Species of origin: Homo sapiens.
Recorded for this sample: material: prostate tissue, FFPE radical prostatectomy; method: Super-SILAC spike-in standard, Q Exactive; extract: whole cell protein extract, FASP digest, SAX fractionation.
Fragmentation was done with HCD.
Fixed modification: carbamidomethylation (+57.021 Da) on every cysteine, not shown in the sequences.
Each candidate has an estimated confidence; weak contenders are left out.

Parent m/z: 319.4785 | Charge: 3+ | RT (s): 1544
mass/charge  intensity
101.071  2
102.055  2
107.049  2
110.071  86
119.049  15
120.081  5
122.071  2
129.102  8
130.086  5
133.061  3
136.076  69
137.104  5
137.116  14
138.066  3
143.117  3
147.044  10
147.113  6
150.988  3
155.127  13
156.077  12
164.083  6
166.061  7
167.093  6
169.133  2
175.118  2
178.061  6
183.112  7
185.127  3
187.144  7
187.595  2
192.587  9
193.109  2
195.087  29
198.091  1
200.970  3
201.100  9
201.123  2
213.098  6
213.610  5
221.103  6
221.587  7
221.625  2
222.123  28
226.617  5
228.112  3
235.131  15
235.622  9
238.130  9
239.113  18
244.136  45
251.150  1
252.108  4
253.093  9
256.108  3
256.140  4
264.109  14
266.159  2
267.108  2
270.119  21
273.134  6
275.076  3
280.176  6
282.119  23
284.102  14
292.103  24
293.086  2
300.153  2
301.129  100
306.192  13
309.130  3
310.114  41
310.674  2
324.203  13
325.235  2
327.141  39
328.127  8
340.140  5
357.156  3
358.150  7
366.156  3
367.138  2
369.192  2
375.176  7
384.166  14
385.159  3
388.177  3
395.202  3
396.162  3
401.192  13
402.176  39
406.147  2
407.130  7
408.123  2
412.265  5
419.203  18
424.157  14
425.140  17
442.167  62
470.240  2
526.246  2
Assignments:
ion	m/z
b2	301.13
imm. H	110.07
imm. Y	136.08
y4	442.17
y3-NH3	310.11
y3	327.14
b3	402.18
int GH	195.09
y2	270.12
int HT	239.11
y4-NH3	425.14
b3-H2O	384.17
y4-H2O	424.16
b3-H2O(2+)	192.59
y2-NH3	253.09
y4(2+)	221.59
a2	273.13
int GH-CO	167.09
int HT-H2O	221.10
y2-H2O	252.11
y1	133.06
y3-H2O	309.13
y7-H2O(2+)	388.18
Candidate: YHTIN[Deamidated]GHN (near certain, 99%)
Modified residues: deamidation on N5; Formula: C41H57N13O14; Calculated mass: 955.4148 Da; Bond coverage: 6 of 7; Neutral mass: 955.414 Da